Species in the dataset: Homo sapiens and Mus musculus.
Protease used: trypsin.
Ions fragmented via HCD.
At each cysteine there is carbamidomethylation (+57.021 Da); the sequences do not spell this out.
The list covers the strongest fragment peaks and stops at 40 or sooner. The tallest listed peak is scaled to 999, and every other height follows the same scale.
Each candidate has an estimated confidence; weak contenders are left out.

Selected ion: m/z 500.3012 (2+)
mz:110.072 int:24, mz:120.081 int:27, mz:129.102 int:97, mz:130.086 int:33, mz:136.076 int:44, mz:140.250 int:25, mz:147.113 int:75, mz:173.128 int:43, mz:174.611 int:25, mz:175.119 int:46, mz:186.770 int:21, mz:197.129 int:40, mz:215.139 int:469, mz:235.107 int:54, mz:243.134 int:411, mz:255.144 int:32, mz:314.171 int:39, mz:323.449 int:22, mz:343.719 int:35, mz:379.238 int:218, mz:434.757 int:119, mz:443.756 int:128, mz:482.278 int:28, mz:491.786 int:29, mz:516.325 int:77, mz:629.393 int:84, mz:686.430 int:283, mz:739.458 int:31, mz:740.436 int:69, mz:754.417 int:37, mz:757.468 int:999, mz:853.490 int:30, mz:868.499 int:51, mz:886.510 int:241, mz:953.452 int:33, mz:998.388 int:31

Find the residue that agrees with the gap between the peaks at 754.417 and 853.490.
The separation is 99.073, consistent with valine (V) at residue mass 99.068.

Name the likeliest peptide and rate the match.
LEAGLNRVK (almost certain, 99%)

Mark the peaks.
m/z 129.102: y1-H2O
m/z 130.086: y1-NH3
m/z 147.113: y1
m/z 215.139: a2
m/z 243.134: b2
m/z 314.171: b3
m/z 343.719: y6^2+
m/z 379.238: y7^2+
m/z 434.757: y8-H2O^2+
m/z 443.756: y8^2+
m/z 491.786: prec-NH3^2+
m/z 516.325: y4
m/z 686.430: y6
m/z 740.436: y7-NH3
m/z 754.417: b7
m/z 757.468: y7
m/z 853.490: b8
m/z 868.499: y8-H2O
m/z 886.510: y8

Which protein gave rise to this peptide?
Guanine nucleotide-binding protein G(I)/G(S)/G(O) subunit gamma-5 (GNG5, P63218, Homo sapiens), residues 19 to 27; the same sequence is also encoded elsewhere (other genes: 1).